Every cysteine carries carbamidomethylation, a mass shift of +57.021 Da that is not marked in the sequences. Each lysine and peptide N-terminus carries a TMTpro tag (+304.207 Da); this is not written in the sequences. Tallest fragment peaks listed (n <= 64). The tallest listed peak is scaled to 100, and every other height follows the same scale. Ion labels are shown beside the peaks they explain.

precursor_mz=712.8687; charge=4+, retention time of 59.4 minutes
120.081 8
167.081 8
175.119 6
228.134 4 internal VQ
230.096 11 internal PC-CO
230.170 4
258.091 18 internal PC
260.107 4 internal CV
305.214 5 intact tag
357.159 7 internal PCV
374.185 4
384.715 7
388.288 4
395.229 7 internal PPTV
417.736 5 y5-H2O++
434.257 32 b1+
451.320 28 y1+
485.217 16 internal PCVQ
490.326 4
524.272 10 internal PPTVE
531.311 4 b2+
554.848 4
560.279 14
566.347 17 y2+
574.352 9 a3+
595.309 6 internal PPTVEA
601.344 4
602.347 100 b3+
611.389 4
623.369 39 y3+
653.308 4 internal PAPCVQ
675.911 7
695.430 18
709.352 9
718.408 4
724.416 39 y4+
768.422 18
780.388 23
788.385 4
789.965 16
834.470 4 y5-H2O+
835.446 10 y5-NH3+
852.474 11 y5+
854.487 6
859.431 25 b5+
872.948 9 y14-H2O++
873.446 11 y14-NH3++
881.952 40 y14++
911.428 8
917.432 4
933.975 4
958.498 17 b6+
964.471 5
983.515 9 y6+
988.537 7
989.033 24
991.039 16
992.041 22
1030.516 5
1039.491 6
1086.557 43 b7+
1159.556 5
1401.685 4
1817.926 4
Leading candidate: EPAPCVQPPTVEANAMQTGDK
How sure: 99%
Monoisotopic mass: 2847.4392 Da
Intensity explained: 65%
Backbone bonds with an ion: 12 of 20
From protein: Breast carcinoma-amplified sequence 1 homolog (Bcas1, Q80YN3)
Taxon: Mus musculus
Observed mass: 2847.446 Da
Order not fixed by the main ion series: P4-C5, P8-A15

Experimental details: Origin (species): Mus musculus. Conditions of this sample: extract: streptavidin-enriched biotinylated proteins; fraction: fraction 4. For digestion, trypsin was used. The spectra were recorded with HCD fragmentation.